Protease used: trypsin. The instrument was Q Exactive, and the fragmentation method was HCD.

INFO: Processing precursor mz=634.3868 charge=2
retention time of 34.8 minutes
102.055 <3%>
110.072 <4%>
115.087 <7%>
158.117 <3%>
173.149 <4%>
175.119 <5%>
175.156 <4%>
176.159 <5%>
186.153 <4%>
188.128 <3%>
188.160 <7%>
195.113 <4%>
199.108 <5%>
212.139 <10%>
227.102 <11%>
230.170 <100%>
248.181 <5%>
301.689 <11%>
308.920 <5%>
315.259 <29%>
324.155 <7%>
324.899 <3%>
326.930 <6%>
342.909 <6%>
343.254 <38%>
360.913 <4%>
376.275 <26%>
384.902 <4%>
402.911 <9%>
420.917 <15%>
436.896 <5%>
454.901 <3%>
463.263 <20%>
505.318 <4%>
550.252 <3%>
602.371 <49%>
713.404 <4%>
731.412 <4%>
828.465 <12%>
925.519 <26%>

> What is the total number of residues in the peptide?
7 residues.

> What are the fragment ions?
y1 376.28; y2 505.32; y3 602.37; y4 731.41; y5 828.47; y6 925.52; y6^2+ 463.26; b1 343.25; y4-18 713.40; a1 315.26; PP internal 195.11; PE-28 internal 199.11; PE internal 227.10; PPE internal 324.16; PPEPE internal 550.25; imm. E 102.06; intact tag 230.17

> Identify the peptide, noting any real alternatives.
[TMT6plex]-LPPEPEK[TMT6plex] - 99%

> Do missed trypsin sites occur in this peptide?
No site was missed.